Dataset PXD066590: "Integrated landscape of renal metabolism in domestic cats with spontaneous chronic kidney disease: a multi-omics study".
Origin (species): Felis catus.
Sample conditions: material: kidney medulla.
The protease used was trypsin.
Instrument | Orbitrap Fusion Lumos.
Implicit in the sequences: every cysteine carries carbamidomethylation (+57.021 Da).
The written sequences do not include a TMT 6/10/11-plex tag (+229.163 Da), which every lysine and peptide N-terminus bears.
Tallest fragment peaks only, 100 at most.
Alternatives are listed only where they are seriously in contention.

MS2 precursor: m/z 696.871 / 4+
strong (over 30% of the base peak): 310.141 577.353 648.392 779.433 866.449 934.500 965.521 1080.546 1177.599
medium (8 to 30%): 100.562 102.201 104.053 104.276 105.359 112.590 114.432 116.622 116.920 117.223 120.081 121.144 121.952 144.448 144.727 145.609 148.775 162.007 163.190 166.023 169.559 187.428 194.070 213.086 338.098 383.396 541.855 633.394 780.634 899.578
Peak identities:
m/z 866.449: y_8
m/z 965.521: y_9
m/z 1080.546: y_10
m/z 577.353: b_3
m/z 648.392: b_4
m/z 779.433: b_5
m/z 1177.599: b_9
m/z 213.086: internal PD
m/z 104.053: Imm-M
m/z 120.081: Imm-F
Proposed peptides:
1) SLFAMPETAIGLFPDVGGGYFLPR, 90%
Calculated mass: 2783.4559 Da
From protein: 3-hydroxyisobutyryl-CoA hydrolase (HIBCH, A0ABI7ZCK7)
Location: 163-186
Organism: Felis catus
Order not shown by the fragments: S1-F3, P6-A9, I10-P14, G17-R24